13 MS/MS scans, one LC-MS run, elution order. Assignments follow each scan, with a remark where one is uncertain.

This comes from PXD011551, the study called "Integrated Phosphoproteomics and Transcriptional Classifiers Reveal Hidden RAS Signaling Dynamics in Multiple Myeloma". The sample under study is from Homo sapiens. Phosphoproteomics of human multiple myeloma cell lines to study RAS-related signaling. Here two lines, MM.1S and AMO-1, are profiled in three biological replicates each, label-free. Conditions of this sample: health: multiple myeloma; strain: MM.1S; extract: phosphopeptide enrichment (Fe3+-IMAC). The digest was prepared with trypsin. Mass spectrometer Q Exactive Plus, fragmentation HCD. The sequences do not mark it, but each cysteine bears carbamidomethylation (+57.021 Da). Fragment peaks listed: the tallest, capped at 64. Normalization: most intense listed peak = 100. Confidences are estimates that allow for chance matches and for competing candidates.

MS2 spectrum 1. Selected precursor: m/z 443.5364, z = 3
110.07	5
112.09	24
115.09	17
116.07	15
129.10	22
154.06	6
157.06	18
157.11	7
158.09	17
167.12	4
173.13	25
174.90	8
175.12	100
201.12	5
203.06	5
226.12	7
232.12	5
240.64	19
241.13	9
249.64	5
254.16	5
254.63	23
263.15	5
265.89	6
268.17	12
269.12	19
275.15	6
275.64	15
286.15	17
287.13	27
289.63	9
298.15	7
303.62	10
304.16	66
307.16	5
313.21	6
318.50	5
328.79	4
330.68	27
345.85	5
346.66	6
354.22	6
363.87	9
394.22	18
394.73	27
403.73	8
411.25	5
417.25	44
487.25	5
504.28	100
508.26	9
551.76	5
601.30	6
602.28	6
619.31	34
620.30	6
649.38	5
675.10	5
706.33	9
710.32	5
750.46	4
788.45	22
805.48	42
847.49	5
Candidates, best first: {"KRS[+79.9663]GNSDSIER": "98%"}
Calculated monoisotopic mass: 1327.5882 Da
Ion assignments:
110.07	5	?
112.09	24	imm(R-NH3)
115.09	17	?
116.07	15	?
129.10	22	?
154.06	6	?
157.06	18	?
157.11	7	y1-H2O
158.09	17	y1-NH3
167.12	4	?
173.13	25	internal-SI-CO
174.90	8	?
175.12	100	y1
201.12	5	internal-SI
203.06	5	internal-SD
226.12	7	?
232.12	5	?
240.64	19	?
241.13	9	?
249.64	5	?
254.16	5	?
254.63	23	?
263.15	5	b5-H3PO4²⁺
265.89	6	?
268.17	12	b2-NH3
269.12	19	?
275.15	6	?
275.64	15	?
286.15	17	y2-H2O
287.13	27	y2-NH3
289.63	9	?
298.15	7	?
303.62	10	b5-NH3²⁺
304.16	66	y2
307.16	5	?
313.21	6	?
318.50	5	?
328.79	4	?
330.68	27	?
345.85	5	?
346.66	6	?
354.22	6	b3-H3PO4
363.87	9	?
394.22	18	?
394.73	27	?
403.73	8	?
411.25	5	b4-H3PO4
417.25	44	y3
487.25	5	y4-NH3
504.28	100	y4
508.26	9	?
551.76	5	y10-H3PO4²⁺
601.30	6	y5-H2O
602.28	6	y5-NH3
619.31	34	y5
620.30	6	?
649.38	5	?
675.10	5	?
706.33	9	y6
710.32	5	?
750.46	4	?
788.45	22	?
805.48	42	?
847.49	5	?

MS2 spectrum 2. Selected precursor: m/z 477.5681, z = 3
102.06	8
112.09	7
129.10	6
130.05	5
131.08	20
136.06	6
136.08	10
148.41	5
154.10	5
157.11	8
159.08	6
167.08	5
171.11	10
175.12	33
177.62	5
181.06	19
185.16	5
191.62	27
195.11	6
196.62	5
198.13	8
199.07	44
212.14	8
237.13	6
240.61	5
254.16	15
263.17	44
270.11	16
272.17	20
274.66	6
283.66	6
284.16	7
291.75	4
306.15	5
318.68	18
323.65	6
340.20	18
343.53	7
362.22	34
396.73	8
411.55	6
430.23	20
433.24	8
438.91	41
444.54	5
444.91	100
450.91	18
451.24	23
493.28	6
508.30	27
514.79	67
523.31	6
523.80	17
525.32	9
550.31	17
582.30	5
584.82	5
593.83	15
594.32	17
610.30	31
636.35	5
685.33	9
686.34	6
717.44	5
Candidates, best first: {"[+42.0106]-SSAPRS[+79.9663]PTPRPR": "90%", "[+42.0106]-SSAPRSPT[+79.9663]PRPR": "5%"}
The doubt is over which residue is modified.
Calculated monoisotopic mass: 1429.6827 Da
Ion assignments, assuming the first:
102.06	8	a1
112.09	7	imm(R-NH3)
129.10	6	?
130.05	5	b1
131.08	20	internal-SA-CO
136.06	6	?
136.08	10	?
148.41	5	?
154.10	5	?
157.11	8	y1-H2O
159.08	6	internal-SA
167.08	5	?
171.11	10	?
175.12	33	y1
177.62	5	?
181.06	19	?
185.16	5	?
191.62	27	?
195.11	6	?
196.62	5	?
198.13	8	?
199.07	44	b2-H2O
212.14	8	?
237.13	6	?
240.61	5	?
254.16	15	y2-H2O
263.17	44	y4²⁺
270.11	16	b3-H2O
272.17	20	y2
274.66	6	?
283.66	6	?
284.16	7	?
291.75	4	?
306.15	5	?
318.68	18	?
323.65	6	?
340.20	18	?
343.53	7	?
362.22	34	y6²⁺
396.73	8	y7-H3PO4²⁺
411.55	6	?
430.23	20	?
433.24	8	?
438.91	41	?
444.54	5	?
444.91	100	prec-H3PO4³⁺
450.91	18	?
451.24	23	?
493.28	6	?
508.30	27	y4-NH3
514.79	67	?
523.31	6	y9-H3PO4²⁺
523.80	17	?
525.32	9	y4
550.31	17	?
582.30	5	?
584.82	5	?
593.83	15	?
594.32	17	?
610.30	31	b6-H3PO4
636.35	5	?
685.33	9	?
686.34	6	?
717.44	5	?

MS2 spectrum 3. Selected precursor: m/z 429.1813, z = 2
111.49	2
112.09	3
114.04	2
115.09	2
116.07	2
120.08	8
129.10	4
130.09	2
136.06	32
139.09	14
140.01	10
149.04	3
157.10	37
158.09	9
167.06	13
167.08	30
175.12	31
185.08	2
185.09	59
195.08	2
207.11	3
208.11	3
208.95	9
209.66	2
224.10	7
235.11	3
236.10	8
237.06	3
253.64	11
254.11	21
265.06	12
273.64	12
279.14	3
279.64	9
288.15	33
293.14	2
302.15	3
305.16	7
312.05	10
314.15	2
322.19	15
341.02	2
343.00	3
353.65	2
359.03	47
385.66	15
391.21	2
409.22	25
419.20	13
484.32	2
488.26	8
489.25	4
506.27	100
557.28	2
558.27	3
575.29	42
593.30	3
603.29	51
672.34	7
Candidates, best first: {"SPS[+79.9663]PSFR": "99%"}
Calculated monoisotopic mass: 856.3480 Da
Ion assignments:
111.49	2	?
112.09	3	imm(R-NH3)
114.04	2	?
115.09	2	?
116.07	2	?
120.08	8	imm(F)
129.10	4	?
130.09	2	?
136.06	32	?
139.09	14	?
140.01	10	?
149.04	3	?
157.10	37	a2
158.09	9	y1-NH3
167.06	13	?
167.08	30	b2-H2O
175.12	31	y1
185.08	2	?
185.09	59	b2
195.08	2	?
207.11	3	internal-SF-CO
208.11	3	?
208.95	9	?
209.66	2	?
224.10	7	?
235.11	3	internal-SF
236.10	8	?
237.06	3	internal-PS[+79.9663]-CO
253.64	11	y4²⁺
254.11	21	b3-H3PO4
265.06	12	internal-PS[+79.9663]
273.64	12	?
279.14	3	?
279.64	9	?
288.15	33	y5-H3PO4²⁺
293.14	2	?
302.15	3	?
305.16	7	y2-NH3
312.05	10	?
314.15	2	?
322.19	15	y2
341.02	2	?
343.00	3	?
353.65	2	?
359.03	47	?
385.66	15	y6²⁺
391.21	2	y3-H2O
409.22	25	y3
419.20	13	?
484.32	2	?
488.26	8	y4-H2O
489.25	4	y4-NH3
506.27	100	y4
557.28	2	?
558.27	3	?
575.29	42	y5-H3PO4
593.30	3	?
603.29	51	?
672.34	7	y6-H3PO4

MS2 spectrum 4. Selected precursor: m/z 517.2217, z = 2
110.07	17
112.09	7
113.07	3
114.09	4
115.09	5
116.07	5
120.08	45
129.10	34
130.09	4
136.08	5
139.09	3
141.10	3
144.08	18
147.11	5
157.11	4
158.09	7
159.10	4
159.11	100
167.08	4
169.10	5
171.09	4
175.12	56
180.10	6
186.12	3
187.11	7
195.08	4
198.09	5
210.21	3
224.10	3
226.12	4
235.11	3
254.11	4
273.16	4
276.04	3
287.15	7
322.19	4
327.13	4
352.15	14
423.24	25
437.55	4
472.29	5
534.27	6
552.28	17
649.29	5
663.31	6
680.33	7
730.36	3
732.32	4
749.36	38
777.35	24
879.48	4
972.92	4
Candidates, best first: {"SVS[+79.9663]QETFR": "98%"}
Calculated monoisotopic mass: 1032.4277 Da
Ion assignments:
110.07	17	?
112.09	7	imm(R-NH3)
113.07	3	?
114.09	4	?
115.09	5	?
116.07	5	?
120.08	45	imm(F)
129.10	34	?
130.09	4	?
136.08	5	?
139.09	3	?
141.10	3	?
144.08	18	?
147.11	5	?
157.11	4	y1-H2O
158.09	7	y1-NH3
159.10	4	?
159.11	100	a2
167.08	4	?
169.10	5	b2-H2O
171.09	4	?
175.12	56	y1
180.10	6	?
186.12	3	?
187.11	7	b2
195.08	4	?
198.09	5	?
210.21	3	?
224.10	3	?
226.12	4	?
235.11	3	?
254.11	4	?
273.16	4	?
276.04	3	?
287.15	7	?
322.19	4	y2
327.13	4	?
352.15	14	?
423.24	25	y3
437.55	4	?
472.29	5	?
534.27	6	y4-H2O
552.28	17	y4
649.29	5	?
663.31	6	y5-NH3
680.33	7	y5
730.36	3	?
732.32	4	?
749.36	38	y6-H3PO4
777.35	24	?
879.48	4	?
972.92	4	?

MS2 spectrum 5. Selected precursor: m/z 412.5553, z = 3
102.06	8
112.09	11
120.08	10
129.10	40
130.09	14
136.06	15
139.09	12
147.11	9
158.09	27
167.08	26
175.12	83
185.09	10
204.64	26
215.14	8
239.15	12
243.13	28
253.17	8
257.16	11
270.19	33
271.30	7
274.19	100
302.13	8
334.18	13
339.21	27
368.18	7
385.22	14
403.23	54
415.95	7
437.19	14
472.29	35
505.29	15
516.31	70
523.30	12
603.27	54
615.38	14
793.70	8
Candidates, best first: {"LRS[+79.9663]PSVLEVR": "98%"}
Calculated monoisotopic mass: 1234.6435 Da
Ion assignments:
102.06	8	imm(E)
112.09	11	imm(R-NH3)
120.08	10	?
129.10	40	?
130.09	14	?
136.06	15	?
139.09	12	?
147.11	9	?
158.09	27	y1-NH3
167.08	26	internal-PS-H2O
175.12	83	y1
185.09	10	internal-PS
204.64	26	?
215.14	8	internal-LE-CO
239.15	12	?
243.13	28	internal-LE
253.17	8	b2-NH3
257.16	11	y2-NH3
270.19	33	b2
271.30	7	?
274.19	100	y2
302.13	8	b5-H2O²⁺
334.18	13	?
339.21	27	b3-H3PO4
368.18	7	?
385.22	14	y3-H2O
403.23	54	y3
415.95	7	?
437.19	14	b3
472.29	35	?
505.29	15	?
516.31	70	y4
523.30	12	b5-H3PO4
603.27	54	b5-H2O
615.38	14	y5
793.70	8	?

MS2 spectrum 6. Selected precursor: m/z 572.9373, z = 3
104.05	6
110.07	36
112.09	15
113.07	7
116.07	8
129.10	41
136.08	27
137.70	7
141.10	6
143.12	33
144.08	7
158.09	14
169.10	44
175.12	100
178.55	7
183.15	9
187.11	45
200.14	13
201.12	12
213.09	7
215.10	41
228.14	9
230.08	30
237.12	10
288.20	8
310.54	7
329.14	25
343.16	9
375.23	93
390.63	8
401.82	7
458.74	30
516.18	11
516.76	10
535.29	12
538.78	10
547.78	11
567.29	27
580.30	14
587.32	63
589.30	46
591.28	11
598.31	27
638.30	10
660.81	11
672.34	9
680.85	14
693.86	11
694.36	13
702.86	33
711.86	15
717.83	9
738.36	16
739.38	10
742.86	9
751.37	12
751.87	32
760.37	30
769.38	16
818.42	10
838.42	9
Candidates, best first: {"VDNLTYRTS[+79.9663]PDSLR": "75%", "VDNLT[+79.9663]YRTSPDSLR": "10%", "VDNLTYRT[+79.9663]SPDSLR": "10%"}
The doubt is over which residue is modified.
Ion assignments, assuming the first:
104.05	6	?
110.07	36	?
112.09	15	imm(R-NH3)
113.07	7	?
116.07	8	?
129.10	41	?
136.08	27	imm(Y)
137.70	7	?
141.10	6	?
143.12	33	?
144.08	7	?
158.09	14	y1-NH3
169.10	44	?
175.12	100	y1
178.55	7	?
183.15	9	?
187.11	45	a2
200.14	13	internal-NL-CO
201.12	12	internal-SL
213.09	7	internal-PD
215.10	41	b2
228.14	9	internal-NL
230.08	30	internal-DN
237.12	10	y4-NH3²⁺
288.20	8	y2
310.54	7	?
329.14	25	b3
343.16	9	?
375.23	93	y3
390.63	8	?
401.82	7	?
458.74	30	?
516.18	11	?
516.76	10	b9-H3PO4²⁺
535.29	12	?
538.78	10	y9-H3PO4²⁺
547.78	11	?
567.29	27	?
580.30	14	?
587.32	63	y5
589.30	46	y10-H3PO4²⁺
591.28	11	?
598.31	27	?
638.30	10	y10²⁺
660.81	11	?
672.34	9	?
680.85	14	?
693.86	11	?
694.36	13	?
702.86	33	y12-H3PO4²⁺
711.86	15	?
717.83	9	?
738.36	16	?
739.38	10	?
742.86	9	y12-H2O²⁺
751.37	12	?
751.87	32	y12²⁺
760.37	30	y13-H3PO4²⁺
769.38	16	?
818.42	10	?
838.42	9	?

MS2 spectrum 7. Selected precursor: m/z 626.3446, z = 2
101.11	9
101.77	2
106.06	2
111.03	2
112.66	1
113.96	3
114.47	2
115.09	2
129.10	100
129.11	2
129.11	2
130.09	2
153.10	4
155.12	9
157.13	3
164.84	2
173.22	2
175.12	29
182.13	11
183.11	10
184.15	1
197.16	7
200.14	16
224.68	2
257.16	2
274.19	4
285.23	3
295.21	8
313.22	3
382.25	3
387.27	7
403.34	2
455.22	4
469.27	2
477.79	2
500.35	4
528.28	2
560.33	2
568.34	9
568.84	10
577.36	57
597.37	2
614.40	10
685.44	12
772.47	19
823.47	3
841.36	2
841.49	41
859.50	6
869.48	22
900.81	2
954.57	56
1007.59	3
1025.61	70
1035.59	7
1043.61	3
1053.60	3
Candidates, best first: {"KAIS[+79.9663]SANLLVR": "98%"}
Calculated monoisotopic mass: 1250.6748 Da
Ion assignments:
101.11	9	a1
101.77	2	?
106.06	2	?
111.03	2	?
112.66	1	?
113.96	3	?
114.47	2	?
115.09	2	?
129.10	100	?
129.11	2	?
129.11	2	imm(R)
130.09	2	?
153.10	4	?
155.12	9	?
157.13	3	?
164.84	2	?
173.22	2	?
175.12	29	y1
182.13	11	b2-H2O
183.11	10	b2-NH3
184.15	1	?
197.16	7	?
200.14	16	b2
224.68	2	?
257.16	2	y2-NH3
274.19	4	y2
285.23	3	a3
295.21	8	b3-H2O
313.22	3	b3
382.25	3	b4-H3PO4
387.27	7	y3
403.34	2	?
455.22	4	?
469.27	2	?
477.79	2	y9-H3PO4²⁺
500.35	4	y4
528.28	2	?
560.33	2	?
568.34	9	?
568.84	10	?
577.36	57	prec-H3PO4²⁺
597.37	2	y5-NH3
614.40	10	y5
685.44	12	y6
772.47	19	y7
823.47	3	?
841.36	2	?
841.49	41	y8-H3PO4
859.50	6	?
869.48	22	?
900.81	2	?
954.57	56	y9-H3PO4
1007.59	3	?
1025.61	70	y10-H3PO4
1035.59	7	?
1043.61	3	?
1053.60	3	?

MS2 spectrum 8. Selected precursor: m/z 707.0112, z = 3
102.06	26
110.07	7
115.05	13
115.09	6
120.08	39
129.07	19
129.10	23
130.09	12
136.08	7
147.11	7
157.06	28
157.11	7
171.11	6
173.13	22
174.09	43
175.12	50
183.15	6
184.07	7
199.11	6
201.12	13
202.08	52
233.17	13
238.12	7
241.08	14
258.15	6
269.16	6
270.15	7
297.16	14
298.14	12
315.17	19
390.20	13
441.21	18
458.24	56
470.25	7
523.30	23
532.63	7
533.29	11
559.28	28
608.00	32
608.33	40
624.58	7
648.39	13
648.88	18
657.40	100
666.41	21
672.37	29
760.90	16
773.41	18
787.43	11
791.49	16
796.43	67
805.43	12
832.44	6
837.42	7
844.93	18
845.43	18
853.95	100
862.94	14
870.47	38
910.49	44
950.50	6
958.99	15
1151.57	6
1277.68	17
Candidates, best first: {"NSLDASRPAGLS[+79.9663]PTLTPGER": "95%"}
Calculated monoisotopic mass: 2118.0107 Da
Ion assignments:
102.06	26	imm(E)
110.07	7	?
115.05	13	?
115.09	6	?
120.08	39	?
129.07	19	internal-AG
129.10	23	?
130.09	12	?
136.08	7	?
147.11	7	?
157.06	28	?
157.11	7	y1-H2O
171.11	6	internal-GL
173.13	22	internal-SL-CO
174.09	43	a2
175.12	50	y1
183.15	6	?
184.07	7	b2-H2O
199.11	6	internal-PT
201.12	13	internal-SL
202.08	52	b2
233.17	13	?
238.12	7	?
241.08	14	?
258.15	6	?
269.16	6	?
270.15	7	?
297.16	14	b3-H2O
298.14	12	b3-NH3
315.17	19	b3
390.20	13	?
441.21	18	y4-NH3
458.24	56	y4
470.25	7	y9-H3PO4²⁺
523.30	23	?
532.63	7	?
533.29	11	?
559.28	28	y5
608.00	32	?
608.33	40	?
624.58	7	?
648.39	13	?
648.88	18	?
657.40	100	?
666.41	21	?
672.37	29	y6
760.90	16	y15-H3PO4²⁺
773.41	18	y7
787.43	11	?
791.49	16	?
796.43	67	y16-H3PO4²⁺
805.43	12	?
832.44	6	?
837.42	7	?
844.93	18	?
845.43	18	y16²⁺
853.95	100	y17-H3PO4²⁺
862.94	14	?
870.47	38	y8
910.49	44	y18-H3PO4²⁺
950.50	6	?
958.99	15	?
1151.57	6	b12-H3PO4
1277.68	17	y13-H3PO4

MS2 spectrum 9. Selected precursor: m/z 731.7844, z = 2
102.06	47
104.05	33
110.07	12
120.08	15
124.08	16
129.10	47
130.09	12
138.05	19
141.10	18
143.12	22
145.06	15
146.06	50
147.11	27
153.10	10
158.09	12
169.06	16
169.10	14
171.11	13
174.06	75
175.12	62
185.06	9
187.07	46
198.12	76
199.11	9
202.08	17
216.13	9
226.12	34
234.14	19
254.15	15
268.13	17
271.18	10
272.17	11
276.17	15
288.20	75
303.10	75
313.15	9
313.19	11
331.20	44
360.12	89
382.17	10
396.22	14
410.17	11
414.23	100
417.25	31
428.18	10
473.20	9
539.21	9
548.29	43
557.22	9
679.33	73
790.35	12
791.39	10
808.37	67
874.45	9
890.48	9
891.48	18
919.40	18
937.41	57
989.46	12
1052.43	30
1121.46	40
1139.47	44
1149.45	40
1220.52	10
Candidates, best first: {"GSVS[+79.9663]DEEMMELR": "70%", "GS[+79.9663]VSDEEMMELR": "25%"}
The doubt is over which residue is modified.
Ion assignments, assuming the first:
102.06	47	imm(E)
104.05	33	imm(M)
110.07	12	?
120.08	15	?
124.08	16	?
129.10	47	?
130.09	12	?
138.05	19	?
141.10	18	?
143.12	22	?
145.06	15	b2
146.06	50	?
147.11	27	?
153.10	10	?
158.09	12	y1-NH3
169.06	16	?
169.10	14	?
171.11	13	?
174.06	75	?
175.12	62	y1
185.06	9	?
187.07	46	?
198.12	76	?
199.11	9	?
202.08	17	?
216.13	9	a3
226.12	34	b3-H2O
234.14	19	?
254.15	15	?
268.13	17	?
271.18	10	y2-NH3
272.17	11	?
276.17	15	?
288.20	75	y2
303.10	75	?
313.15	9	b4-H3PO4
313.19	11	?
331.20	44	?
360.12	89	?
382.17	10	?
396.22	14	?
410.17	11	?
414.23	100	?
417.25	31	y3
428.18	10	b5-H3PO4
473.20	9	?
539.21	9	?
548.29	43	y4
557.22	9	b6-H3PO4
679.33	73	y5
790.35	12	y6-H2O
791.39	10	?
808.37	67	y6
874.45	9	?
890.48	9	?
891.48	18	?
919.40	18	y7-H2O
937.41	57	y7
989.46	12	?
1052.43	30	y8
1121.46	40	y9-H3PO4
1139.47	44	?
1149.45	40	?
1220.52	10	?

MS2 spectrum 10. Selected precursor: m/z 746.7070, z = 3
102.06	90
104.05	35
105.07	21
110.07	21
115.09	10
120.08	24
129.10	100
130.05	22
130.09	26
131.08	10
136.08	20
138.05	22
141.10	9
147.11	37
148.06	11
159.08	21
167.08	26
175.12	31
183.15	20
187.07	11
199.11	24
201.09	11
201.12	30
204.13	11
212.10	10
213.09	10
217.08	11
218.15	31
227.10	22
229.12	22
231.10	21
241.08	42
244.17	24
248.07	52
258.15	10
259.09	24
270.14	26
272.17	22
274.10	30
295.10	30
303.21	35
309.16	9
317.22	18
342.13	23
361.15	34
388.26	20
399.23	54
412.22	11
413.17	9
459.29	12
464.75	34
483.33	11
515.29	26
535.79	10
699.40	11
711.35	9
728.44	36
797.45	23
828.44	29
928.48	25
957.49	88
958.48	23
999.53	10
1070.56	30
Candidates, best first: {"KGAILSEEELAAMS[+79.9663]PTAAAVAK": "99%"}
Calculated monoisotopic mass: 2237.1015 Da
Ion assignments:
102.06	90	imm(E)
104.05	35	imm(M)
105.07	21	?
110.07	21	?
115.09	10	?
120.08	24	b3-H2O²⁺
129.10	100	y1-H2O
130.05	22	?
130.09	26	y1-NH3
131.08	10	?
136.08	20	?
138.05	22	?
141.10	9	?
147.11	37	y1
148.06	11	?
159.08	21	?
167.08	26	?
175.12	31	?
183.15	20	?
187.07	11	?
199.11	24	?
201.09	11	?
201.12	30	y2-NH3
204.13	11	?
212.10	10	?
213.09	10	?
217.08	11	?
218.15	31	y2
227.10	22	?
229.12	22	?
231.10	21	?
241.08	42	?
244.17	24	?
248.07	52	?
258.15	10	?
259.09	24	?
270.14	26	internal-PTA
272.17	22	?
274.10	30	?
295.10	30	?
303.21	35	?
309.16	9	?
317.22	18	y3
342.13	23	?
361.15	34	?
388.26	20	y4
399.23	54	y9-H3PO4²⁺
412.22	11	internal-PTAAA
413.17	9	?
459.29	12	y5
464.75	34	y10-H3PO4²⁺
483.33	11	b5
515.29	26	?
535.79	10	b10²⁺
699.40	11	b7
711.35	9	?
728.44	36	?
797.45	23	y9-H3PO4
828.44	29	b8
928.48	25	y10-H3PO4
957.49	88	b9
958.48	23	?
999.53	10	y11-H3PO4
1070.56	30	?

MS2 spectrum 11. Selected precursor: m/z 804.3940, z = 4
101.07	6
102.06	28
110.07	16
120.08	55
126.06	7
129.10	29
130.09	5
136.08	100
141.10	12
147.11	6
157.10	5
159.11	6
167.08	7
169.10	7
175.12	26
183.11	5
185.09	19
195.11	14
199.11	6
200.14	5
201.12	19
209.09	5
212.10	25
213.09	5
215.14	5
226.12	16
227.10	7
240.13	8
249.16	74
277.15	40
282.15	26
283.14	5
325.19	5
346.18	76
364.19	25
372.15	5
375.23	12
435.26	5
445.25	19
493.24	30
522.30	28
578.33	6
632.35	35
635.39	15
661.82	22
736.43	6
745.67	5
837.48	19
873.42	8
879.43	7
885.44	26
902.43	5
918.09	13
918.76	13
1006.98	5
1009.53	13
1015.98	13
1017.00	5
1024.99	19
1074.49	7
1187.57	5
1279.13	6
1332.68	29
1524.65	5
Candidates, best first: {"YLSVPPSPNISTSESRS[+79.9663]PPEGDTTLFLSR": "35%", "YLSVPPSPNISTS[+79.9663]ESRSPPEGDTTLFLSR": "15%", "YLSVPPSPNIS[+79.9663]TSESRSPPEGDTTLFLSR": "10%", "YLSVPPSPNISTSES[+79.9663]RSPPEGDTTLFLSR": "10%"}
The doubt is over which residue is modified.
Ion assignments, assuming the first:
101.07	6	?
102.06	28	imm(E)
110.07	16	?
120.08	55	imm(F)
126.06	7	?
129.10	29	?
130.09	5	?
136.08	100	imm(Y)
141.10	12	?
147.11	6	?
157.10	5	internal-PS-CO
159.11	6	?
167.08	7	internal-PS-H2O
169.10	7	?
175.12	26	y1
183.11	5	internal-LS-H2O
185.09	19	internal-PS
195.11	14	internal-PP
199.11	6	internal-PE-CO
200.14	5	?
201.12	19	internal-LS
209.09	5	internal-PE-H2O
212.10	25	internal-PN
213.09	5	?
215.14	5	internal-TL
226.12	16	?
227.10	7	internal-PE
240.13	8	?
249.16	74	a2
277.15	40	b2
282.15	26	internal-PPS
283.14	5	?
325.19	5	internal-PNI
346.18	76	b3-H2O
364.19	25	b3
372.15	5	?
375.23	12	y3
435.26	5	?
445.25	19	b4-H2O
493.24	30	internal-PPSPN
522.30	28	y4
578.33	6	?
632.35	35	?
635.39	15	y5
661.82	22	?
736.43	6	y6
745.67	5	?
837.48	19	y7
873.42	8	?
879.43	7	?
885.44	26	?
902.43	5	?
918.09	13	y25³⁺
918.76	13	?
1006.98	5	?
1009.53	13	y9
1015.98	13	?
1017.00	5	?
1024.99	19	y19-H3PO4²⁺
1074.49	7	?
1187.57	5	?
1279.13	6	y24-H3PO4²⁺
1332.68	29	y12
1524.65	5	?

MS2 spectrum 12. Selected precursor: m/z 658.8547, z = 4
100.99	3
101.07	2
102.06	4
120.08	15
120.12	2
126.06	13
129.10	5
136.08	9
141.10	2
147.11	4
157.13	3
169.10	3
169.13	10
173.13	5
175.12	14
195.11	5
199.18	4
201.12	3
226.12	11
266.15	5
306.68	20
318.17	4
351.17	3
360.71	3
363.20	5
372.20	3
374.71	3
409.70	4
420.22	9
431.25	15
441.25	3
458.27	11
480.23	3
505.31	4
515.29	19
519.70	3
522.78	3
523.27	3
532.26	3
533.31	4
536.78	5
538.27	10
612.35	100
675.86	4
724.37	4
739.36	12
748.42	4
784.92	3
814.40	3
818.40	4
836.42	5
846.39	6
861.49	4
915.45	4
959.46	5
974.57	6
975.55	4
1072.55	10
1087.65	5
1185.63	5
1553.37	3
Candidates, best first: {"SRQPS[+79.9663]PLLLLPPPAGLTSDPGPSVR": "98%"}
Calculated monoisotopic mass: 2631.3786 Da
Ion assignments:
100.99	3	?
101.07	2	imm(Q)
102.06	4	?
120.08	15	?
120.12	2	?
126.06	13	?
129.10	5	?
136.08	9	?
141.10	2	internal-PA-CO
147.11	4	?
157.13	3	?
169.10	3	internal-PA
169.13	10	?
173.13	5	?
175.12	14	y1
195.11	5	internal-PP
199.18	4	?
201.12	3	?
226.12	11	b4-H2O²⁺
266.15	5	internal-PPA
306.68	20	y6²⁺
318.17	4	b6-H3PO4²⁺
351.17	3	?
360.71	3	?
363.20	5	internal-PPPA
372.20	3	b3
374.71	3	b7-H3PO4²⁺
409.70	4	?
420.22	9	internal-PPPAG
431.25	15	b8-H3PO4²⁺
441.25	3	y4-NH3
458.27	11	y4
480.23	3	b8²⁺
505.31	4	?
515.29	19	y5
519.70	3	?
522.78	3	?
523.27	3	?
532.26	3	?
533.31	4	internal-PPPAGL
536.78	5	b9²⁺
538.27	10	b5-H3PO4
612.35	100	y6
675.86	4	y14²⁺
724.37	4	y15²⁺
739.36	12	?
748.42	4	b7-H3PO4
784.92	3	?
814.40	3	y8
818.40	4	?
836.42	5	?
846.39	6	b7
861.49	4	b8-H3PO4
915.45	4	y9
959.46	5	b8
974.57	6	b9-H3PO4
975.55	4	?
1072.55	10	b9
1087.65	5	b10-H3PO4
1185.63	5	b10
1553.37	3	?

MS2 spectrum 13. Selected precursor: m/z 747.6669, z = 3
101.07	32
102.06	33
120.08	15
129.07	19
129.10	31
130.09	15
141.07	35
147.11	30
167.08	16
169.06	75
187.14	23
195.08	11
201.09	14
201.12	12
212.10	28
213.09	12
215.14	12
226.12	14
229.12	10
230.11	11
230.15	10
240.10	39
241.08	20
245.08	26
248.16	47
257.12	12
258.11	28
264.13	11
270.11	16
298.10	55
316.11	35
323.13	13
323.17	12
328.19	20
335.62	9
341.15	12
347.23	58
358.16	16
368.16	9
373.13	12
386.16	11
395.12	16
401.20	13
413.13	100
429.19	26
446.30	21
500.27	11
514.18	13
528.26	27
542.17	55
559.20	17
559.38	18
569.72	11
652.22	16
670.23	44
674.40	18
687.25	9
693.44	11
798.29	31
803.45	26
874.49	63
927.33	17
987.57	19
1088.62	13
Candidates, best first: {"[+42.0106]-S[+79.9663]GEDEQQEQTIAEDLVVTK": "99%"}
Calculated monoisotopic mass: 2239.9733 Da
Ion assignments:
101.07	32	imm(Q)
102.06	33	imm(E)
120.08	15	?
129.07	19	?
129.10	31	y1-H2O
130.09	15	y1-NH3
141.07	35	?
147.11	30	y1
167.08	16	?
169.06	75	b2-H3PO4
187.14	23	?
195.08	11	?
201.09	14	internal-AE
201.12	12	internal-VT
212.10	28	internal-QT-H2O
213.09	12	?
215.14	12	y4-NH3²⁺
226.12	14	?
229.12	10	internal-DL
230.11	11	internal-QT
230.15	10	y2-H2O
240.10	39	internal-EQ-H2O
241.08	20	?
245.08	26	internal-ED
248.16	47	y2
257.12	12	internal-QQ
258.11	28	internal-EQ
264.13	11	?
270.11	16	?
298.10	55	b3-H3PO4
316.11	35	internal-AED
323.13	13	?
323.17	12	?
328.19	20	internal-DLV
335.62	9	?
341.15	12	?
347.23	58	y3
358.16	16	internal-EDL
368.16	9	internal-EQQ-H2O
373.13	12	internal-DEQ
386.16	11	internal-EQQ
395.12	16	?
401.20	13	?
413.13	100	b4-H3PO4
429.19	26	internal-IAED
446.30	21	y4
500.27	11	?
514.18	13	?
528.26	27	?
542.17	55	b5-H3PO4
559.20	17	?
559.38	18	y5
569.72	11	?
652.22	16	?
670.23	44	b6-H3PO4
674.40	18	y6
687.25	9	?
693.44	11	?
798.29	31	b7-H3PO4
803.45	26	y7
874.49	63	y8
927.33	17	b8-H3PO4
987.57	19	y9
1088.62	13	y10